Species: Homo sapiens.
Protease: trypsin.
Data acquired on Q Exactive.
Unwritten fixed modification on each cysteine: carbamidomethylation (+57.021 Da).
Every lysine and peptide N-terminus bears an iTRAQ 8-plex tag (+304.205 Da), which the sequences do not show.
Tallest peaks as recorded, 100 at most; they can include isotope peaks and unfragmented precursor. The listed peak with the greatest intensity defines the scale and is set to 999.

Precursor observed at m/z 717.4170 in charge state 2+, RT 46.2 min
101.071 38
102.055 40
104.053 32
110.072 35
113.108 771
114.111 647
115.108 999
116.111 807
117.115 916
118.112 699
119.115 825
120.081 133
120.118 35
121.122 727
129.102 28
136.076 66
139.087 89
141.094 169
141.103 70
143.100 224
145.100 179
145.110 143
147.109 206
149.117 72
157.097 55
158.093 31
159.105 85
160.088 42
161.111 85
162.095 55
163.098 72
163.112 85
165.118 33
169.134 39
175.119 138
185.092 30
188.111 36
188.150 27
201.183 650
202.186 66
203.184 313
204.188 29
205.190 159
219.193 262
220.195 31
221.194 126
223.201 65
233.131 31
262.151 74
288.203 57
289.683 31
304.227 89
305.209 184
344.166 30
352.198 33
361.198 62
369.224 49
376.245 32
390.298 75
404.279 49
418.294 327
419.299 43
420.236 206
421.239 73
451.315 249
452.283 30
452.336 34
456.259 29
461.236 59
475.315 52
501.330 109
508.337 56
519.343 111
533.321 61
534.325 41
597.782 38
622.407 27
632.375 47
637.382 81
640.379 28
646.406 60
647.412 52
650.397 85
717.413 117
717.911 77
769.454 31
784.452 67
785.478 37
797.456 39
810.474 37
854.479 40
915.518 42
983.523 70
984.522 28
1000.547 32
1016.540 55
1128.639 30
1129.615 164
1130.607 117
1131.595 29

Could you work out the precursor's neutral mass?
Result 1432.819 Da; calc: (m/z − 1.00728) × 2.

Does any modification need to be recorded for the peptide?
No, none to report.

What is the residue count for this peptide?
Peptide length = 7 residues.

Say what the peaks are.
451.315 y1, 637.382 y3, 784.452 y4, 1016.540 y6, 418.294 b1, 519.343 b2, 650.397 b3, 797.456 b4, 854.479 b5, 983.523 b6, 501.330 b2-18, 632.375 b3-18, 390.298 a1, 102.055 imm. E, 104.053 imm. M, 113.108 tag reporter, 114.111 tag reporter, 115.108 tag reporter, 116.111 tag reporter, 117.115 tag reporter, 118.112 tag reporter, 119.115 tag reporter, 120.118 tag reporter, 121.122 tag reporter, 419.299 b1 isotope, 984.522 b6 isotope

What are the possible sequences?
* LTMFGEK (prob. 98%)

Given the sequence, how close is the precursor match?
Error -1.0 ppm vs. calculated m/z 717.4177.